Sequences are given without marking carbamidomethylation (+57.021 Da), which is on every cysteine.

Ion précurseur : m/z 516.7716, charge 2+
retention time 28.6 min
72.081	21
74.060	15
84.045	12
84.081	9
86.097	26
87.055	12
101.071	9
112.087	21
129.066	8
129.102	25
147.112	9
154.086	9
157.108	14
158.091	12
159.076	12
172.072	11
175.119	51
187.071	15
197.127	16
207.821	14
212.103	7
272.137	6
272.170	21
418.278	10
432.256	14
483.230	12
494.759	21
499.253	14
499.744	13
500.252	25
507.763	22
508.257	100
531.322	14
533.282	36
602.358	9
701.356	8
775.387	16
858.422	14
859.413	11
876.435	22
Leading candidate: RTFQPNNR
Posterior probability: 0.99
Competing matches: nothing close
Modified residues: none; Formula: C43H69N17O13; Monoisotopic mass: 1031.5261 Da; Intensity explained: 58%; Protein: Large ribosomal subunit protein bL34 (rpmH, A0A9R0PLP4); Protein positions: 6-13; Protein's organism: Amycolatopsis mediterranei; Order not shown by the fragments: F3-Q4, P5-N7
Peak labels:
72.081	21 = ?
74.060	15 = imm. T
84.045	12 = imm. Q-NH3
84.081	9 = ?
86.097	26 = ?
87.055	12 = imm. N
101.071	9 = imm. Q
112.087	21 = imm. R-NH3
129.066	8 = ?
129.102	25 = ?
147.112	9 = ?
154.086	9 = ?
157.108	14 = y1-H2O
158.091	12 = y1-NH3
159.076	12 = ?
172.072	11 = ?
175.119	51 = y1
187.071	15 = ?
197.127	16 = ?
207.821	14 = ?
212.103	7 = int. PN
272.137	6 = y2-NH3
272.170	21 = ?
418.278	10 = ?
432.256	14 = ?
483.230	12 = y4-NH3
494.759	21 = ?
499.253	14 = ?
499.744	13 = ?
500.252	25 = y4
507.763	22 = precursor-H2O++
508.257	100 = precursor-NH3++
531.322	14 = ?
533.282	36 = b4
602.358	9 = ?
701.356	8 = ?
775.387	16 = y6
858.422	14 = b7
859.413	11 = y7-NH3
876.435	22 = y7

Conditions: Species: Amycolatopsis mediterranei S699. The sample: material: cells. The enzyme used for digestion was trypsin. MS used: Q Exactive.